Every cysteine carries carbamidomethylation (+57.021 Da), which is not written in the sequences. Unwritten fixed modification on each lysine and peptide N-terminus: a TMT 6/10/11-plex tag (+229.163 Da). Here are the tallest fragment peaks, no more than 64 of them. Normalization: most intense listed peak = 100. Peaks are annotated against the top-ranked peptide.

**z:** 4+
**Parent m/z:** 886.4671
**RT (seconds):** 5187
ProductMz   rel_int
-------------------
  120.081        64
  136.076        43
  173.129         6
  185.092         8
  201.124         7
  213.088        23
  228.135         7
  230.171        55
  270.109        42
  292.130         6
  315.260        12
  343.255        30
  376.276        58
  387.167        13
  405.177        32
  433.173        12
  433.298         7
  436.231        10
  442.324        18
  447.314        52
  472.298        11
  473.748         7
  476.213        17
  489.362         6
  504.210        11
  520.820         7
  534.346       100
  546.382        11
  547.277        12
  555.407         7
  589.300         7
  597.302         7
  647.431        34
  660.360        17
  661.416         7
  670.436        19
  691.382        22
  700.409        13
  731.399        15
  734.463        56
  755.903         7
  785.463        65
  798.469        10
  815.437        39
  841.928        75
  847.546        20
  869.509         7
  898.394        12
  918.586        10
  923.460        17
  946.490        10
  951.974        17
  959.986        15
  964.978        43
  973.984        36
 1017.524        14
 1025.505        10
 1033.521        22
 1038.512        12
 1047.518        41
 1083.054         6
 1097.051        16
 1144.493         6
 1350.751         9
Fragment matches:
376.276: y1
447.314: y2
534.346: y3
647.431: y4
734.463: y5
847.546: y6
918.586: y7
1350.751: y11
343.255: b1
442.324: b2
555.407: b3
670.436: b4
785.463: b5
520.820: b7++
691.382: b10++
755.903: b11++
841.928: b13++
923.460: b14++
973.984: b15++
1047.518: b16++
1097.051: b17++
964.978: b15-H2O++
1038.512: b16-H2O++
315.260: a1
173.129: internal LS-CO
185.092: internal PD-CO
201.124: internal LS
213.088: internal PD
270.109: internal PDG
292.130: internal GYA
433.173: internal PDGY
504.210: internal PDGYA
120.081: immonium F
136.076: immonium Y
230.171: whole tag
Peptide: LVIDDVRPEDEGDYTFVPDGYALSLSAK - very high, 99%
Monoisotopic mass: 3541.8234 Da
Error: +4.5 ppm
Explained intensity: 74%
Backbone bonds with an ion: 20 of 27
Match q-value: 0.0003
From protein: Myosin-binding protein C, fast-type (Mybpc2, Q5XKE0)
Species: Mus musculus
Neutral mass: 3541.839 Da

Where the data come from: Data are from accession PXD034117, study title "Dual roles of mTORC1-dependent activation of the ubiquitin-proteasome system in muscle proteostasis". Sample from Mus musculus. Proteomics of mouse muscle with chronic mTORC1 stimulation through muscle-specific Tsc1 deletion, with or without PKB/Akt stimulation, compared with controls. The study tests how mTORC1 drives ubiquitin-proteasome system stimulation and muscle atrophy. Sample details: material: skeletal muscle. Digestion enzyme: trypsin. The instrument was Q Exactive HF.